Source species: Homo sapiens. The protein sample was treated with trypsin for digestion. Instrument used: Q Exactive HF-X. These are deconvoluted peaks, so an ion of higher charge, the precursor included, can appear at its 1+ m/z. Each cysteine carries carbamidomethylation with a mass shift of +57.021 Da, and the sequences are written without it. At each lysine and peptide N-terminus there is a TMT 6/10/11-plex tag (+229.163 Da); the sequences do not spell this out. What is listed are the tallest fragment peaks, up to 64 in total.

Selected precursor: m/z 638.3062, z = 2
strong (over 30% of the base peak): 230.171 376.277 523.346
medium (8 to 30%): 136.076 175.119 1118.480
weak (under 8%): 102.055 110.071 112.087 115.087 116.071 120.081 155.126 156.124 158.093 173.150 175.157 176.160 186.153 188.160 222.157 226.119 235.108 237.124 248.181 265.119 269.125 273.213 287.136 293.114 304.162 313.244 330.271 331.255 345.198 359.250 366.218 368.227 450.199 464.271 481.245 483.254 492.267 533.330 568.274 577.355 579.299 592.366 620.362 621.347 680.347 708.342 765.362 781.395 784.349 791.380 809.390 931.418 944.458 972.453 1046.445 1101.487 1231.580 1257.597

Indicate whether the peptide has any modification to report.
None to report.

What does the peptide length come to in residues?
The peptide has 8 residues.

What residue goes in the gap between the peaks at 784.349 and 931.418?
The spacing of 147.069 matches phenylalanine (F), whose residue mass is 147.068.

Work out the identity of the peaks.
- imm. E, 102.06
- imm. R-NH3, 112.09
- imm. F, 120.08
- imm. Y, 136.08
- y1-NH3, 158.09
- y1, 175.12
- whole tag, 230.17
- y2-NH3, 287.14
- y2, 304.16
- b1, 345.20
- y3-NH3, 450.20
- a2, 464.27
- b2, 492.27
- y4, 568.27
- b3, 579.30
- a4, 680.35
- b4, 708.34
- a5, 781.40
- y6, 784.35
- b5-H2O, 791.38
- b5, 809.39
- y7, 931.42
- a6, 944.46
- b6, 972.45
- b7, 1101.49

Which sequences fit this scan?
DFSETYER 0.99